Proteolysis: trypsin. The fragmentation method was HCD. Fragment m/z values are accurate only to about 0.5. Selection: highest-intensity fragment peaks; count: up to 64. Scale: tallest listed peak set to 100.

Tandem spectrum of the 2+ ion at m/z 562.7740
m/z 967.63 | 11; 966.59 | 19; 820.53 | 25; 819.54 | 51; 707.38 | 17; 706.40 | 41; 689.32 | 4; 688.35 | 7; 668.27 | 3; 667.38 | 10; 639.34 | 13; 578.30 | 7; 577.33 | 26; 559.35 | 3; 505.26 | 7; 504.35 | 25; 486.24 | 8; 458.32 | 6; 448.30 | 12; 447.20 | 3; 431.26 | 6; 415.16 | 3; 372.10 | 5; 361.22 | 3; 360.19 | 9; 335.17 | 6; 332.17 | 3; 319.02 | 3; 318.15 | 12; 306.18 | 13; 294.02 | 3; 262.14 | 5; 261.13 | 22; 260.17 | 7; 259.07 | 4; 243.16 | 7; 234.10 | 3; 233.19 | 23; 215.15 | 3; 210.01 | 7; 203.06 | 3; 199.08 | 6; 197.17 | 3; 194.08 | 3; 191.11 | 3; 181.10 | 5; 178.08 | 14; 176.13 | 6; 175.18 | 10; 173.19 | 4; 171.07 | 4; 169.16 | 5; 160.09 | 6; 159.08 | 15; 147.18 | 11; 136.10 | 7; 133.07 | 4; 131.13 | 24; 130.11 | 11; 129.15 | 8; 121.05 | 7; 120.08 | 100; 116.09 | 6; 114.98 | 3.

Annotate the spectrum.
mz,ion
120.08,F immonium
819.54,y6
706.40,y5
577.33,y4
820.53,y6 isotope
131.13,a2
966.59,y7
707.38,y5 isotope
159.08,b2
306.18,b3
318.15,y2-NH3
448.30,y3
967.63,y7 isotope
175.18,y1
688.35,y5-H2O
578.30,y4 isotope
335.17,y2
431.26,y3-NH3
559.35,y4-H2O

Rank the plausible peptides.
1. SAFLEEIC(+57.02)R, 99%

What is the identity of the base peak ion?
That's F immonium at m/z 120.08, in other words the immonium ion of phenylalanine.

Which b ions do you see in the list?
b2 and b3.